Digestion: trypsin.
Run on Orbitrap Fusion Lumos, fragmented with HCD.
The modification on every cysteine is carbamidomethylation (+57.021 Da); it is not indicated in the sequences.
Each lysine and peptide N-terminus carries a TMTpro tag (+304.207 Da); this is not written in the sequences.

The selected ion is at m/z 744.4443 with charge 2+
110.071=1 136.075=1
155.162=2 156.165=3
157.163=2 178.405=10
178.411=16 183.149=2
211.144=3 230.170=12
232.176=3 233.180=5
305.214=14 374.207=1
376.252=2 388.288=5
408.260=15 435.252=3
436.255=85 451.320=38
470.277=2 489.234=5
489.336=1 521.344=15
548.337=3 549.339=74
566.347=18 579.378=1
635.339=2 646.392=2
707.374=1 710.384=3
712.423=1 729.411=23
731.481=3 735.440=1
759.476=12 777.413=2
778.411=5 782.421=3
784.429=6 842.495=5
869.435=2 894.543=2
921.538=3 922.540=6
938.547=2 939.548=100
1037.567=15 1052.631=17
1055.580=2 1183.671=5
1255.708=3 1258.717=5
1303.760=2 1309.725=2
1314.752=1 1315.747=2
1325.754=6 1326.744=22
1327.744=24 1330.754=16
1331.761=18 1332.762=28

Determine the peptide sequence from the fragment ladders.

The precursor is at m/z 744.4443, its charge is 2+, and its neutral mass is 1486.874 Da.

y-ion series, C-terminus onward, starting at 19.018 (water plus a proton):
y1 451.320: +432.302 = K(+304.21)
y2 566.347: +115.027 = D
y3 729.411: +163.064 = Y
y4 842.495: +113.084 = L/I
y5 939.548: +97.053 = P
y6 1052.631: +113.083 = L/I
From: last y ion; to: whole peptide (MH+); difference: 435.25 = M with the terminal +304.21

b ions: N-terminus first, starting mass one proton (1.007):
b1 436.255: +435.248 = M with the terminal +304.21
b2 549.339: +113.084 = L/I
b3 646.392: +97.053 = P
b4 759.476: +113.084 = L/I
b5 922.540: +163.064 = Y
b6 1037.567: +115.027 = D
What is left from the last b ion to MH+ less water: 432.30 = K(+304.21)

Answer: the peptide is MIPLYDK, with calculated mass 1486.871 Da. The ladders do not distinguish L from I.

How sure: 99%
Assignments:
  939.548 y5
  436.255 b1
  549.339 b2
  451.320 y1
  729.411 y3
  566.347 y2
  1052.631 y6
  408.260 a1
  1037.567 b6
  521.344 a2
  305.214 cleaved tag
  759.476 b4
  922.540 b5
  842.495 y4
  489.234 internal-PLYD
  731.481 a4
  548.337 y2-H2O
  921.538 y5-H2O
  211.144 internal-IP
  894.543 a5
  183.149 internal-IP-CO
  646.392 b3
  470.277 y5 2+
  374.207 internal-PLY
  735.440 p-H2O 2+
  136.075 immonium Y